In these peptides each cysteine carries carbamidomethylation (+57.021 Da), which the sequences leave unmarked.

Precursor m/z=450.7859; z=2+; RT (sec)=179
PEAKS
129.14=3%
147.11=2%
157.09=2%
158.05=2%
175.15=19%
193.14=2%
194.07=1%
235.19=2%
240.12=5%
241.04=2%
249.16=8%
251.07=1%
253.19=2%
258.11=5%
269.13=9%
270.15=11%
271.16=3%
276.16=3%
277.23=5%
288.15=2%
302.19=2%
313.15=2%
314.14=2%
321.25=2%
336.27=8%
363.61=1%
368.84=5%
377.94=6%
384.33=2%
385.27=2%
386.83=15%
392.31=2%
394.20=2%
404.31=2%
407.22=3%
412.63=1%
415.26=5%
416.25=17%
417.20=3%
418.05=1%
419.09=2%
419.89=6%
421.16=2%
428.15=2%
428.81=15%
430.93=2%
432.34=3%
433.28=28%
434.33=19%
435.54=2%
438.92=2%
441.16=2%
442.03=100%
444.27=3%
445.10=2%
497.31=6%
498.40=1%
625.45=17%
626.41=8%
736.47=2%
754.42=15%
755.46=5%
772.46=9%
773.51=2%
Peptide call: RVKIQEK, low; else RNILKEK, very low
Observed mass: 899.557 Da
Identified fragments, taking the likeliest candidate:
258.11 y2-H2O
276.16 y2
404.31 y3
442.03 parent-H2O 2+
497.31 b4
498.40 b4 isotope
625.45 b5
626.41 b5 isotope
736.47 b6-H2O
754.42 b6
755.46 b6 isotope

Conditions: Sampled organism(s): Homo sapiens. Sample conditions: method: Orbitrap Fusion Lumos, chymotrypsin digest, CID. enzyme=chymotrypsin. For these spectra the fragmentation method was CID. Low-resolution MS/MS; allow 0.5 m/z on fragment masses.